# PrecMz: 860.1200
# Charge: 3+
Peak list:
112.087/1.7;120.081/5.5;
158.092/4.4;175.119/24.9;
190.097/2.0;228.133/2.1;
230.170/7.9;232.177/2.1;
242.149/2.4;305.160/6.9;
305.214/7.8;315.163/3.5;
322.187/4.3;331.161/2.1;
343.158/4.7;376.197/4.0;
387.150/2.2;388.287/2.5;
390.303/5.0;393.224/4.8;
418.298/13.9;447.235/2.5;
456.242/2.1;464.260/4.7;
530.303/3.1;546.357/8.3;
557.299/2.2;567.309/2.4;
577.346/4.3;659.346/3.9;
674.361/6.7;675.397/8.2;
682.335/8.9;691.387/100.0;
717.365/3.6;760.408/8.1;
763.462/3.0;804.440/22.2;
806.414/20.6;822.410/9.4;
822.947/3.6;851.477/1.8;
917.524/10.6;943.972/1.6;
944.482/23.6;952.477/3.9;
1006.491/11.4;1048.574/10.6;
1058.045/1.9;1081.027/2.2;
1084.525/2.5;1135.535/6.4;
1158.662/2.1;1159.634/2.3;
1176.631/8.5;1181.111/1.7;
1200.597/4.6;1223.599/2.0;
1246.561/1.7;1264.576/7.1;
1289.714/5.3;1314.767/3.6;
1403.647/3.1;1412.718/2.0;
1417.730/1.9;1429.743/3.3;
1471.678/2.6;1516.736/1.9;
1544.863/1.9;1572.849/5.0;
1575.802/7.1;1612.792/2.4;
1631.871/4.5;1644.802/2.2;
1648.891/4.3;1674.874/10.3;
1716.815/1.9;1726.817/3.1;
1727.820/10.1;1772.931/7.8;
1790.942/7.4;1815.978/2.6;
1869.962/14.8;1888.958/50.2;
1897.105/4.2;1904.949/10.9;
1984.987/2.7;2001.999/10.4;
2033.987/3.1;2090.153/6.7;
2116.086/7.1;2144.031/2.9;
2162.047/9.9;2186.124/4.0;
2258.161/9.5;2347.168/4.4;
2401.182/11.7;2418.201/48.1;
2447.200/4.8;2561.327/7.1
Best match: [TMTpro]-LQEEIQLREEAEN[Deamidated]NLAAFR
Match probability: 99%
Monoisotopic mass: 2577.3359 Da; Matched intensity: 55%; Bond coverage: 16 of 18; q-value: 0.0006; Protein match: Desmin (Des, P31001); Location: 193-211; Measured neutral mass: 2577.338 Da; Residues whose order the peaks leave open: Q6-L7, A11-E12
Labelled peaks:
175.119 → y1
322.187 → y2
393.224 → y3
464.260 → y4
577.346 → y5
691.387 → y6
806.414 → y7
1006.491 → y9
1135.535 → y10
1264.576 → y11
952.477 → y16 2+
1081.027 → y18 2+
418.298 → b1
546.357 → b2
675.397 → b3
804.440 → b4
917.524 → b5
1158.662 → b7
1314.767 → b8
1572.849 → b10
1772.931 → b12
944.482 → b13 2+
2001.999 → b14
1058.045 → b15 2+
2186.124 → b16
158.092 → y1-NH3
305.160 → y2-NH3
376.197 → y3-NH3
447.235 → y4-NH3
674.361 → y6-NH3
1246.561 → y11-H2O
1403.647 → y12-NH3
1516.736 → y13-NH3
1644.802 → y14-NH3
822.410 → y14-H2O 2+
943.972 → y16-NH3 2+
2144.031 → y18-NH3
1869.962 → b13-H2O
1984.987 → b14-NH3
390.303 → a1
1544.863 → a10
228.133 → int NL
242.149 → int IQ
343.158 → int N[Deamidated]NL
387.150 → int QEE
112.087 → immonium R-NH3
120.081 → immonium F
305.214 → cleaved tag

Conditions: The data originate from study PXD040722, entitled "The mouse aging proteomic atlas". The analysed material came from Mus musculus. Sample details: strain: C57BL/6J; genotype: wild type; mixed in run: ages 6, 15, 24 and 30 months. Digest: trypsin. Mass spectrometer used: Orbitrap Fusion Lumos.